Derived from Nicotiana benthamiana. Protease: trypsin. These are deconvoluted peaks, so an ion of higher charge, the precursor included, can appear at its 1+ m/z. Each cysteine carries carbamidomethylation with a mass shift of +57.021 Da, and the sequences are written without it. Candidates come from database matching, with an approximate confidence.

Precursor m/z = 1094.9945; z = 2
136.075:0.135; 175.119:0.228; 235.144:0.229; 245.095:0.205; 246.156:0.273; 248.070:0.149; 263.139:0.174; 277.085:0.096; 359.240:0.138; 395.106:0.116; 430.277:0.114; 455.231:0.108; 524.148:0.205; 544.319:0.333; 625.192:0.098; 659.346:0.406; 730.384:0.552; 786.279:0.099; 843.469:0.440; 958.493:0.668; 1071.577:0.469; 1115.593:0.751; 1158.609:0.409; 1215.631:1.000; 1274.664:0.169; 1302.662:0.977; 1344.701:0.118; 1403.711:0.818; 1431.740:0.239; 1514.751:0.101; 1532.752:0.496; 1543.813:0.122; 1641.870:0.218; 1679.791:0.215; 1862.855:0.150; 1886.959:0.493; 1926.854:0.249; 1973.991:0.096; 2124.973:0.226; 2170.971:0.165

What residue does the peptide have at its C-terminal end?
Arginine, written R.

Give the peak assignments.
175.119 (y1), 246.156 (y2), 359.240 (y3), 430.277 (y4), 544.319 (y5), 659.346 (y6), 730.384 (y7), 843.469 (y8), 958.493 (y9), 1071.577 (y10), 1158.609 (y11), 1215.631 (y12), 1302.662 (y13), 1403.711 (y14), 1532.752 (y15), 1679.791 (y16), 1926.854 (y18), 263.139 (b2), 786.279 (b6), 1514.751 (y15-H2O), 1862.855 (y18-CH4SO), 235.144 (a2), 248.070 (int. SC), 277.085 (int. M[+15.9949]E), 395.106 (int. SCM[+15.9949]), 524.148 (int. SCM[+15.9949]E), 136.075 (Y immonium)

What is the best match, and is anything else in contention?
  YVSCM[+15.9949]ETSGSLDLADNALAR (confidence 0.99)

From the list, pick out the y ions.
y1, y2, y3, y4, y5, y6, y7, y8, y9, y10, y11, y12, y13, y14, y15, y16 and y18.

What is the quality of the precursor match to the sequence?
The theoretical m/z is 1094.9961, which gives an error of -1.5 ppm.